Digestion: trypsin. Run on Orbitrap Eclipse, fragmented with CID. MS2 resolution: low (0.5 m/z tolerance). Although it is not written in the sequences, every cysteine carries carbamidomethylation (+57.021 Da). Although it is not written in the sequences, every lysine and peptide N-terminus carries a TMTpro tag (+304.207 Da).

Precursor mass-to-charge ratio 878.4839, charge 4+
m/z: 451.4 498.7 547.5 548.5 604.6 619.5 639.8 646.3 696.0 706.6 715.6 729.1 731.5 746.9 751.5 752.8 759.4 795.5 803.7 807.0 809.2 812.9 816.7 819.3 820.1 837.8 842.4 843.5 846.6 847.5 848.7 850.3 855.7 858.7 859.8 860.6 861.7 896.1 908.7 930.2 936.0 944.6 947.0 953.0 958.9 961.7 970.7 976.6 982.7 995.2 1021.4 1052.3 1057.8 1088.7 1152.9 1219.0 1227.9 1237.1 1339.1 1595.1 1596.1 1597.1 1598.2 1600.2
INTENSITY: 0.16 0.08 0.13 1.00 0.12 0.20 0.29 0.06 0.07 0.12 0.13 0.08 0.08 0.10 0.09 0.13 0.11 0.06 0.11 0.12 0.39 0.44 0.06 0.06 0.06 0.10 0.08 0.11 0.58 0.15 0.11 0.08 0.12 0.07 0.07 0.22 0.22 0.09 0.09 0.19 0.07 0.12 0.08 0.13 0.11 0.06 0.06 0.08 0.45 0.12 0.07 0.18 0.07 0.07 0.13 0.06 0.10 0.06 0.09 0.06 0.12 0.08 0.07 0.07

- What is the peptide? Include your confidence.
  KEEPSVPAAVSLATNSTYYSTSAPK
Conf.: 99%

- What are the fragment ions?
  y1: 451.4
y2: 548.5
y3: 619.5
y4: 706.6
y7: 1057.8
y12^2: 812.9
b3^2: 498.7
b10^2: 809.2
b13^2: 944.6
b14^2: 995.2
b15^2: 1052.3
b18^2: 1227.9
y12-18^2: 803.7
b10-17: 1600.2

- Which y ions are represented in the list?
  y1, y2, y3, y4, y7 and y12.

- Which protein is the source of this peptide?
  Protein Shroom2 (SHROOM2, Q13796), residues 1381 to 1405.

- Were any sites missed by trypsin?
  Yes, 1; the enzyme did not cut after K1.